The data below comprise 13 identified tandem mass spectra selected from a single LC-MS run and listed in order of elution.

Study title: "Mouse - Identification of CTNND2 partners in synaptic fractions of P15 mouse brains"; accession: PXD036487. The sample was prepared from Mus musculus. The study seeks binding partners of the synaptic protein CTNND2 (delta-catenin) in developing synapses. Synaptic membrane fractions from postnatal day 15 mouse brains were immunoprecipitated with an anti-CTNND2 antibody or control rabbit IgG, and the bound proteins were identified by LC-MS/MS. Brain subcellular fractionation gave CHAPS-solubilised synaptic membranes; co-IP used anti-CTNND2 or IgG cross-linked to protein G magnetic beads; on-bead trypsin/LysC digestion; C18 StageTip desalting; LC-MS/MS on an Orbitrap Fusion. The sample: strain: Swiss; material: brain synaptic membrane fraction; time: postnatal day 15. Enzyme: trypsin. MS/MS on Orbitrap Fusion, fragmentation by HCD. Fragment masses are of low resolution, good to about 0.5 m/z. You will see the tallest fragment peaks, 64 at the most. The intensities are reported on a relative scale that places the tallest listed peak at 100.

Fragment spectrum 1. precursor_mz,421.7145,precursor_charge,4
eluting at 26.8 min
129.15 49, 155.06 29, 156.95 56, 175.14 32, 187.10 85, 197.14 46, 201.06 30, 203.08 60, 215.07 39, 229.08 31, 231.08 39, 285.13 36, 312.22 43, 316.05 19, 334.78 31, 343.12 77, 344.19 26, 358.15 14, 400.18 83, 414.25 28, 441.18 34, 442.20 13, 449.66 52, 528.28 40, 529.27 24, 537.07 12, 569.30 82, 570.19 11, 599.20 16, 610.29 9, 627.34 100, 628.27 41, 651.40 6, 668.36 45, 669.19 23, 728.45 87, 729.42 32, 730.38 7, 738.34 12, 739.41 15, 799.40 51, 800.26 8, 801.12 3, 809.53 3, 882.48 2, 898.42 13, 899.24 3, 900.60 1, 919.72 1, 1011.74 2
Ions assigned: y(1) +R (175.14) | y(2) +H (312.22) | y(3) +E (441.18) | y(4) +K (569.30) | y(4) 2+ (285.13) | y(5) +V (668.36) | y(5) 2+ (334.78) | y(6) +M (799.40) | y(7) +V (898.42) | y(7) 2+ (449.66) | y(10) 2+ +GEI (599.20) | y(12) 2+ +EE (728.45) | b(2) +VE (229.08) | b(3) +E (358.15) | y(5)-NH3 (651.40) | a(2) (201.06) | y(10) 3+ or y(6) 2+ (400.18) | y(3) isotope (442.20) | y(4) isotope (570.19) | y(5) isotope (669.19) | y(6) isotope (800.26) | y(7) isotope (899.24)
Interpretation: VEEEGEIVMVKEHR [0.99]

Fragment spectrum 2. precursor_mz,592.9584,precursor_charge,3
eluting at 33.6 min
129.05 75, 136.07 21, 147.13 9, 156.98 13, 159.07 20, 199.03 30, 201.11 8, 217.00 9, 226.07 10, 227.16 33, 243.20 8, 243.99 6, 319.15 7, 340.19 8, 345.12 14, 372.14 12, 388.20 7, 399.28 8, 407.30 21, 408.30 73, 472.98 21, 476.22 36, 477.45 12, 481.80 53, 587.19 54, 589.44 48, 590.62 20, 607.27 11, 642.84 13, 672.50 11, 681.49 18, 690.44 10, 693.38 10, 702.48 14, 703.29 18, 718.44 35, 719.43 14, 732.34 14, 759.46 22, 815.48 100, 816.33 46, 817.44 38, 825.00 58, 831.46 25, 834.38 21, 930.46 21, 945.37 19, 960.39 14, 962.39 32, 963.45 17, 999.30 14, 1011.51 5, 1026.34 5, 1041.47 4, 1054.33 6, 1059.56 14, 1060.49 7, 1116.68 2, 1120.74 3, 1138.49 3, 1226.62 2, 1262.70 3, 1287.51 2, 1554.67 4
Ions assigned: y(3) +LGR (345.12) | y(5) +LM (589.44) | y(6) +E (718.44) | y(7) +P (815.48) | y(7) 2+ (408.30) | y(8) +D (930.46) | y(13) 2+ (759.46) | y(14) 2+ +M (825.00) | b(8) (962.39) | b(8) 2+ (481.80) | y(7)-H2O 2+ (399.28) | b(2)-NH3 (243.20) | b(8)-H2O 2+ (472.98) | a(6) (690.44) | y(4) or b(4) (476.22) | y(9) or b(9) (1059.56) | parent-H2O 3+ (587.19) | y(5) isotope (590.62) | y(6) isotope (719.43) | y(7) isotope (816.33) | b(8) isotope (963.45)
Interpretation: KMDTNKEDPELMLGR [0.99]

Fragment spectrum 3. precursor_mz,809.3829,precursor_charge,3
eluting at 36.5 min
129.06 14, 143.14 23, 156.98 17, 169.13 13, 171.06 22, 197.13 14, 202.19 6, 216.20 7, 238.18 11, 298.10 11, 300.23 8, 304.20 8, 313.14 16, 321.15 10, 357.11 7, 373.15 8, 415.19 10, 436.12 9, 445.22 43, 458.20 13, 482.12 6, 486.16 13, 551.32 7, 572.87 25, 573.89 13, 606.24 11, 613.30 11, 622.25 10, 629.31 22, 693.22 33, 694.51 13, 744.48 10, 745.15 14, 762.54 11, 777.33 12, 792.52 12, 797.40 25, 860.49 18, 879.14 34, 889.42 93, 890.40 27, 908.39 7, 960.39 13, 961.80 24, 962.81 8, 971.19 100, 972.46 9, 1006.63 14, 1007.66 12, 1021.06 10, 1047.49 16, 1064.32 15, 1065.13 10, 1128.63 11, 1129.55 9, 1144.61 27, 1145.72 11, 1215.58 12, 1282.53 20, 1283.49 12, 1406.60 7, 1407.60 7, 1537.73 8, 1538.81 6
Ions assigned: y(3) +SSK (321.15) | y(4) +D (436.12) | y(5) +D (551.32) | y(6) +A (622.25) | y(7) +A (693.22) | y(9) +PV (889.42) | y(9) 2+ (445.22) | y(10) +A (960.39) | y(11) +S (1047.49) | y(12) +P (1144.61) | y(12) 2+ (572.87) | y(13) +A (1215.58) | y(15) 2+ +GD (694.51) | y(19) 2+ (879.14) | y(21) 2+ +PS (971.19) | y(22) 2+ +A (1006.63) | y(23) 2+ +D (1064.32) | y(24) 2+ +E (1128.63) | b(2) +GL (171.06) | b(3) +E (300.23) | b(4) +D (415.19) | b(5) +A (486.16) | b(13) 2+ (606.24) | b(14) +A (1282.53) | b(17) +PSA (1537.73) | y(1)-H2O (129.06) | y(2)-H2O (216.20) | y(3)-NH3 (304.20) | a(2) (143.14) | a(5) (458.20) | y(9) isotope (890.40) | y(12) isotope (1145.72) | b(14) isotope (1283.49) | b(17) isotope (1538.81)
Interpretation: GLEDAPSPSKGGDAPSAPVAADDSSK [0.99]

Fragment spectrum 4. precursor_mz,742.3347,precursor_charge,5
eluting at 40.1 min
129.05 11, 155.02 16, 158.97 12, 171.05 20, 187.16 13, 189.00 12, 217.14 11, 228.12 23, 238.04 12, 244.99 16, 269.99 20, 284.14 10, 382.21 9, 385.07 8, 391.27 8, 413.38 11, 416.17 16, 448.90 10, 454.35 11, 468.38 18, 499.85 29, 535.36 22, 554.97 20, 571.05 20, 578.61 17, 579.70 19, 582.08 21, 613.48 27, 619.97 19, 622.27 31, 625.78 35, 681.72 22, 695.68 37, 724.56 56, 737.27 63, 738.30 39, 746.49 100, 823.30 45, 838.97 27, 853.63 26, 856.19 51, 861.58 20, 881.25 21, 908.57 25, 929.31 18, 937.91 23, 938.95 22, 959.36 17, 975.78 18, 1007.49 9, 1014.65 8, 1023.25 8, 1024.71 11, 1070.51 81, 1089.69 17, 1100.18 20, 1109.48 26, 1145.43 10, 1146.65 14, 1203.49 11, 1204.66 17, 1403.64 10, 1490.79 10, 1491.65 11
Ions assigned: y(2) +HK (284.14) | y(4) +PS (468.38) | y(9) (959.36) | y(11) +DE (1203.49) | y(13) +SL (1403.64) | y(14) +S (1490.79) | y(16) 2+ +SV (838.97) | y(18) 2+ +PT (937.91) | y(18) 3+ (625.78) | b(9) (861.58) | b(10) 2+ +H (499.85) | b(11) 2+ +A (535.36) | b(13) 2+ +SS (622.27) | b(14) 2+ +F (695.68) | b(15) +T (1491.65) | b(15) 2+ (746.49) | b(17) 2+ +PG (823.30) | y(1)-H2O (129.05) | y(10)-H2O (1070.51) | b(19)-H2O 2+ (908.57) | b(21)-H2O 2+ (1007.49) | b(23) 2+ or y(22) 2+ (1109.48)
Interpretation: SRGEGSSSLHASSFTPGTSPTSVSSLDEDSDSSPSHK [0.99]

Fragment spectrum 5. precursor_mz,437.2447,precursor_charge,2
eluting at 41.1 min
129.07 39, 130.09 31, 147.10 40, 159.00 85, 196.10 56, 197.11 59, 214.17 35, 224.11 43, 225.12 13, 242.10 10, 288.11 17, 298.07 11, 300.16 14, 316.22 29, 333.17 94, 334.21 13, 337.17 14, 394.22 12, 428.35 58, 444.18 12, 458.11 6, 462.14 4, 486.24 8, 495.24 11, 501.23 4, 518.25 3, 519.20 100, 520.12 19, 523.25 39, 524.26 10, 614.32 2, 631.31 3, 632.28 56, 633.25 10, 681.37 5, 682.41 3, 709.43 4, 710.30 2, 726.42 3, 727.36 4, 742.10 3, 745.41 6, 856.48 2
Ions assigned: y(1) +K (147.10) | y(2) +W (333.17) | y(3) +E (462.14) | y(4) +G (519.20) | y(5) +I (632.28) | y(6) +L (745.41) | b(2) +QL (242.10) | y(1)-H2O (129.07) | y(2)-NH3 (316.22) | y(3)-H2O (444.18) | y(4)-H2O (501.23) | y(5)-H2O (614.32) | b(2)-H2O (224.11) | b(3)-H2O (337.17) | b(4)-H2O (394.22) | b(5)-H2O (523.25) | b(6)-H2O (709.43) | a(2) (214.17) | parent-H2O 2+ (428.35) | imm. W (159.00) | y(4) isotope (520.12) | y(5) isotope (633.25)
Interpretation: QLIGEWK [0.99]

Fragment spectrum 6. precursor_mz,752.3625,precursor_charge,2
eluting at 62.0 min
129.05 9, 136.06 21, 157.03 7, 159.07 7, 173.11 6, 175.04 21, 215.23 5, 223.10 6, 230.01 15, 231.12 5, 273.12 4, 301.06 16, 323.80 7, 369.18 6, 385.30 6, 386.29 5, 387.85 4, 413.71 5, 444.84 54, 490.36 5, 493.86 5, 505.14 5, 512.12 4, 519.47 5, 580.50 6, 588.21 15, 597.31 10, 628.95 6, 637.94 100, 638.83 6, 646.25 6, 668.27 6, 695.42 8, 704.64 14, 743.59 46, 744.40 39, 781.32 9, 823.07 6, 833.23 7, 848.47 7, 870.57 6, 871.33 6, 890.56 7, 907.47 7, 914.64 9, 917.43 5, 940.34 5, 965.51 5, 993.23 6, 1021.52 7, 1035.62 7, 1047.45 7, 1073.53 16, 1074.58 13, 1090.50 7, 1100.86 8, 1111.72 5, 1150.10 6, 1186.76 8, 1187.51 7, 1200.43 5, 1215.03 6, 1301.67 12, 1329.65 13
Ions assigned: y(1) +R (175.04) | y(3) +WE (490.36) | y(4) +R (646.25) | y(6) 2+ +LE (444.84) | y(8) +SD (1090.50) | y(10) 2+ +AL (637.94) | y(11) 2+ +D (695.42) | b(2) +ND (230.01) | b(3) +A (301.06) | b(10) (1200.43) | b(11) +E (1329.65) | y(1)-H2O (157.03) | y(8)-NH3 (1073.53) | a(3) (273.12) | a(6) (588.21) | a(11) (1301.67) | parent-H2O 2+ (743.59) | imm. W (159.07) | y(8)-NH3 isotope (1074.58)
Interpretation: NDALSDLERWER [0.99]

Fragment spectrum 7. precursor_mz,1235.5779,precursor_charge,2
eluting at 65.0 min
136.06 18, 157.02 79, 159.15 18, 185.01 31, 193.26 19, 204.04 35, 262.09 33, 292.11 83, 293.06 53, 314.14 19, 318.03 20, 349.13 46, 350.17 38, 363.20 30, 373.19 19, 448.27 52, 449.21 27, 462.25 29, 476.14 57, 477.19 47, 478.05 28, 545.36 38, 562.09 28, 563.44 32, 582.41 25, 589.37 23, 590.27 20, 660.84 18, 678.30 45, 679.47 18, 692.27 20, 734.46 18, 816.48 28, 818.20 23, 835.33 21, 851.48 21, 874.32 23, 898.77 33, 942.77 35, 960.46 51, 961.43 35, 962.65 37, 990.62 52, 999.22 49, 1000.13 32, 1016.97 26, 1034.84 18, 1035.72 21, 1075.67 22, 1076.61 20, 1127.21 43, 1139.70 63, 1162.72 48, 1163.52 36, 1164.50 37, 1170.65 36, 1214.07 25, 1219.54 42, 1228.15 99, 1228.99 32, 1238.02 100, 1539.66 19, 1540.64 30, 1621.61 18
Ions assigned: y(2) +SR (262.09) | y(3) +S (349.13) | y(4) +I (462.25) | y(6) +SE (678.30) | b(3) +GYA (292.11) | b(5) +LA (476.14) | b(6) +L (589.37) | y(1)-H2O (157.02) | b(9)-H2O (816.48) | imm. Y (136.06) | y(6) isotope (679.47)
Interpretation: GYALALSGTVDNFSDSGHSEISSR [0.90]

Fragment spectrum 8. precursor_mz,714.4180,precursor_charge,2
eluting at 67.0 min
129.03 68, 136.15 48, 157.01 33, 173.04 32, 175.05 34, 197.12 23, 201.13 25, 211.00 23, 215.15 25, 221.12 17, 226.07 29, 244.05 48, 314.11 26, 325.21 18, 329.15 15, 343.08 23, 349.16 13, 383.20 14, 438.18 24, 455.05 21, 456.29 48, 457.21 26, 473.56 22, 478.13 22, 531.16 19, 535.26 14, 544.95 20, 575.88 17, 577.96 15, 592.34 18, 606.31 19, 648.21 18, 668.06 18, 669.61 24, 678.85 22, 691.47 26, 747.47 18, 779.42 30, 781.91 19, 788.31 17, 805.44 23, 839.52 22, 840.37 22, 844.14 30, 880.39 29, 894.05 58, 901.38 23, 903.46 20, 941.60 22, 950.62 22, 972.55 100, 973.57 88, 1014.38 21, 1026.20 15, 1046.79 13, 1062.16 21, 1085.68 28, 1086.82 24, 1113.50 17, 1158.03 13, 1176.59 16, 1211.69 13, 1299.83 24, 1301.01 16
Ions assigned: y(3) +MAK (349.16) | y(5) +SV (535.26) | y(7) +VL (747.47) | y(9) +PQ (972.55) | y(10) +L (1085.68) | y(12) +DV (1299.83) | b(2) +KD (244.05) | b(3) +V (343.08) | b(4) +L (456.29) | y(1)-H2O (129.03) | y(2)-NH3 (201.13) | b(2)-H2O (226.07) | b(3)-H2O (325.21) | y(10) isotope (1086.82) | y(12) isotope (1301.01)
Interpretation: KDVLPQVLSVMAK [0.99]

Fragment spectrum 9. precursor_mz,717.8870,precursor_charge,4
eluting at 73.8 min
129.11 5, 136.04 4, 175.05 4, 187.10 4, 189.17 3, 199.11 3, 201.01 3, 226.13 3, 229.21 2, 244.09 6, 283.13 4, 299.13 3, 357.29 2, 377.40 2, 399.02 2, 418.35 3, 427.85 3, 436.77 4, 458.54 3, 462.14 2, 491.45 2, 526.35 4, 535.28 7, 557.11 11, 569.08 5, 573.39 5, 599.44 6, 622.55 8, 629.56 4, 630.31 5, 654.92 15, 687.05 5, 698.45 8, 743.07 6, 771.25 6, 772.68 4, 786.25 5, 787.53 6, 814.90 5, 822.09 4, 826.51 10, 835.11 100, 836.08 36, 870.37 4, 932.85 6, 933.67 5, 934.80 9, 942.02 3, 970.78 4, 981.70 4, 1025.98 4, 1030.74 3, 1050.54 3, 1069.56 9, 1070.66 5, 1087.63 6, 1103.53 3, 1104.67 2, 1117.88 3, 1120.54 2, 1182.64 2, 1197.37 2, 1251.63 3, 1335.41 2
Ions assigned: y(1) +R (175.05) | y(4) +GVS (418.35) | y(13) 2+ (743.07) | y(15) 2+ +PS (835.11) | y(15) 3+ (557.11) | y(17) 2+ +SI (934.80) | b(5) (599.44) | b(7) +TA (771.25) | b(8) 2+ +T (436.77) | b(10) +QS (1087.63) | y(2)-H2O (244.09) | y(8)-NH3 (870.37) | b(10)-H2O (1069.56) | b(11)-H2O (1182.64) | b(10)-H2O isotope (1070.66)
Interpretation: KEIEVTATQSIPSLLLEETPRDGVSR [0.99]

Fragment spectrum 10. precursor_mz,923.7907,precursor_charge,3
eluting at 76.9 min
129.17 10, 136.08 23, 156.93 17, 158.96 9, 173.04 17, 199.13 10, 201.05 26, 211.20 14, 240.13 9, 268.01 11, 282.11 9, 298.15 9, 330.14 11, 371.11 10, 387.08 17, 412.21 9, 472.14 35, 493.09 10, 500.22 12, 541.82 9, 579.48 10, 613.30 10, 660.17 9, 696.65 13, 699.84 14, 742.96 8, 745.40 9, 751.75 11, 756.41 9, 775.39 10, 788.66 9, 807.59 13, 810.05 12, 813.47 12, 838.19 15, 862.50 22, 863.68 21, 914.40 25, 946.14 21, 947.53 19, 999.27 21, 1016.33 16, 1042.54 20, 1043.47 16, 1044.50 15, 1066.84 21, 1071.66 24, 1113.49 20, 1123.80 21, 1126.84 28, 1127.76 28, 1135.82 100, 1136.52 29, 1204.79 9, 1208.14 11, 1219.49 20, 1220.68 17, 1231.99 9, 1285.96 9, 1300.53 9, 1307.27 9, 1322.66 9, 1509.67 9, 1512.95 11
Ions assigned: y(5) (613.30) | y(8) +TLS (914.40) | y(10) +GA (1042.54) | y(11) +A (1113.49) | y(14) 2+ +GNL (699.84) | y(15) 2+ +N (756.41) | y(22) 2+ (1135.82) | b(2) +AE (201.05) | b(3) +E (330.14) | b(4) +G (387.08) | b(5) +L (500.22) | y(13)-H2O (1322.66) | a(2) (173.04) | a(5) (472.14) | y(10) isotope (1043.47)
Interpretation: AEEGLPANESFLNGNLAGATLSPMHTK [0.90]

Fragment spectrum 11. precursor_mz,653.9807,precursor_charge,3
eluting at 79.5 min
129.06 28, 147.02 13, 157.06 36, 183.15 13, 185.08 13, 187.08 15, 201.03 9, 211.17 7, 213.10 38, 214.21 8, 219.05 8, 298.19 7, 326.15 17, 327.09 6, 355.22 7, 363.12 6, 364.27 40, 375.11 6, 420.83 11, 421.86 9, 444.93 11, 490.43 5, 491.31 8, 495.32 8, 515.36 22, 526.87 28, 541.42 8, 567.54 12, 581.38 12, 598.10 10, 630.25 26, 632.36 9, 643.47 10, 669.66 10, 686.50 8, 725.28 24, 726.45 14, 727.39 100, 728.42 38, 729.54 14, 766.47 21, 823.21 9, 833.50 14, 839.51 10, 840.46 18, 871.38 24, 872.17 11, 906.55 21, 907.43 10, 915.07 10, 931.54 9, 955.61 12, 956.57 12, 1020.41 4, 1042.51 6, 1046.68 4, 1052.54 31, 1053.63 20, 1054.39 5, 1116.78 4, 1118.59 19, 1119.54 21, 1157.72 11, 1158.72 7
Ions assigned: y(3) +TSR (363.12) | y(4) +Q (491.31) | y(6) +SF (725.28) | y(9) +GFL (1042.51) | y(10) +D (1157.72) | y(11) 2+ +K (643.47) | y(13) 2+ +DM (766.47) | y(14) 2+ +L (823.21) | y(15) 2+ +P (871.38) | y(16) 2+ +S (915.07) | b(2) +MS (219.05) | y(1)-H2O (157.06) | b(2)-H2O (201.03) | b(3)-H2O (298.19) | y(6) isotope (726.45) | y(10) isotope (1158.72)
Interpretation: MSPLDMKDGFLSFQTSR [0.99]

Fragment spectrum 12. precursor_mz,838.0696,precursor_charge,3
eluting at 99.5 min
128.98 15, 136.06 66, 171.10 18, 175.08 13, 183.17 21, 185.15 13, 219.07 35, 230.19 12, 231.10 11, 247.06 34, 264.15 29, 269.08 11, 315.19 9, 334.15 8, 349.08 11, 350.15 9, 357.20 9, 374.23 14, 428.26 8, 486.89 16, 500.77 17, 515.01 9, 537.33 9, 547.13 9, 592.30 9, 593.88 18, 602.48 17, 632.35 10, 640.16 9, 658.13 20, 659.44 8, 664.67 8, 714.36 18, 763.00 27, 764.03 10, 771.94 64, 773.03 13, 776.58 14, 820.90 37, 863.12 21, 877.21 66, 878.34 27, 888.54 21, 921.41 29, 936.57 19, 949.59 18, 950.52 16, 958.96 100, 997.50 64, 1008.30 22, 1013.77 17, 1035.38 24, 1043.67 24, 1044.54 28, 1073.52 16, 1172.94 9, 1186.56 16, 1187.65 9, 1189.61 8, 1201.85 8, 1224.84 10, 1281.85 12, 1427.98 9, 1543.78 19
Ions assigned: y(2) +NM (264.15) | b(2) +MH (269.08) | b(8) 2+ (500.77) | b(10) +AD (1186.56) | b(10) 2+ (593.88) | b(11) 2+ +Q (658.13) | b(12) 2+ +L (714.36) | b(13) 2+ +D (771.94) | b(15) 2+ +PI (877.21) | b(16) 2+ +Y (958.96) | b(17) 2+ +V (1008.30) | b(18) 2+ +A (1043.67) | y(2)-NH3 (247.06) | b(13)-H2O 2+ (763.00) | b(16)-H2O 2+ (949.59) | imm. Y (136.06) | b(10) isotope (1187.65)
Interpretation: MHLRDSFLADQLDPIYVAYNM [0.99]

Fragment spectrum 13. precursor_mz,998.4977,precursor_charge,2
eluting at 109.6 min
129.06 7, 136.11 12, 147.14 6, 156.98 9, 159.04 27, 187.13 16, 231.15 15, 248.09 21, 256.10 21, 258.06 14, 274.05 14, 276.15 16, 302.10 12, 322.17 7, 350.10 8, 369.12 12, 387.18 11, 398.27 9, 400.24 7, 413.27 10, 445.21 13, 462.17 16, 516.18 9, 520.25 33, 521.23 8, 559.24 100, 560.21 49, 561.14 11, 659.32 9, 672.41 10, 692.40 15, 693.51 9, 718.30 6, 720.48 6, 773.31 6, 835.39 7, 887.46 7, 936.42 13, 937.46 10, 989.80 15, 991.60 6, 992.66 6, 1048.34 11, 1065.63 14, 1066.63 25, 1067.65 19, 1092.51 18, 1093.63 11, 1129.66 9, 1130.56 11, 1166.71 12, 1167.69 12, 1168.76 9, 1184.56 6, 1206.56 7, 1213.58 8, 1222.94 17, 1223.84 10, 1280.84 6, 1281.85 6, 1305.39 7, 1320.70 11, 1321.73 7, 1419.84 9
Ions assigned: y(1) +K (147.14) | y(4) +PWE (559.24) | y(5) +I (672.41) | y(6) +Y (835.39) | y(7) +T (936.42) | y(9) +GV (1092.51) | y(11) +DL (1320.70) | y(12) +V (1419.84) | y(1)-H2O (129.06) | b(5)-NH3 (659.32) | b(6)-H2O (773.31) | b(7)-NH3 (887.46) | a(2) (248.09) | b(2)-H2O or y(2)-H2O (258.06) | y(2) or b(2) (276.15) | y(3)-NH3 or b(3)-NH3 (445.21) | y(3) or b(3) (462.17) | imm. Y (136.11) | imm. W (159.04) | y(4) isotope (560.21) | y(7) isotope (937.46) | y(9) isotope (1093.63) | y(11) isotope (1321.73)
Interpretation: QFWDVDLGVTYIPWEK [0.99]